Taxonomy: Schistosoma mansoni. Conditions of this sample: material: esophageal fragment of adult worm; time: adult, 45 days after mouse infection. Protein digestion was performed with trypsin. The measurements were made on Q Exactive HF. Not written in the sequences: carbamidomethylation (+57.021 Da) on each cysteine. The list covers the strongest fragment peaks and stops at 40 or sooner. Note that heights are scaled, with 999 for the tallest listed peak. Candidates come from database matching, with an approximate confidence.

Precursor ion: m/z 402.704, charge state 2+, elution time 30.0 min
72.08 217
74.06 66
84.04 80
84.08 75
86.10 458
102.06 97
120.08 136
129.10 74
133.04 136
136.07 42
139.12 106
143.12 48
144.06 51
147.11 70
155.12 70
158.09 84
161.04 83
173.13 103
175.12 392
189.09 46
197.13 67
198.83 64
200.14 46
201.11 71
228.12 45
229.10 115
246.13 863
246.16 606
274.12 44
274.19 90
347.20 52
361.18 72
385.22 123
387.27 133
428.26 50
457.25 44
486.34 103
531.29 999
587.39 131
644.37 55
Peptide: CIGIDAR - very high, 99%
Mods: only the fixed ones
Molecular formula: C32H57N11O11S
Theoretical neutral mass: 803.3960 Da
Share of listed intensity explained: 60%
Cleavages seen: 5 of 6
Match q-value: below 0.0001
Neutral mass: 803.393 Da
Residues the ladder does not order: G3-I4
Peak labels:
86.10 immonium L/I
133.04 a(1)
158.09 y(1)-NH3
175.12 y(1)
246.13 a(2)
246.16 y(2)
274.12 b(2)
361.18 y(3)
531.29 y(5)
644.37 y(6)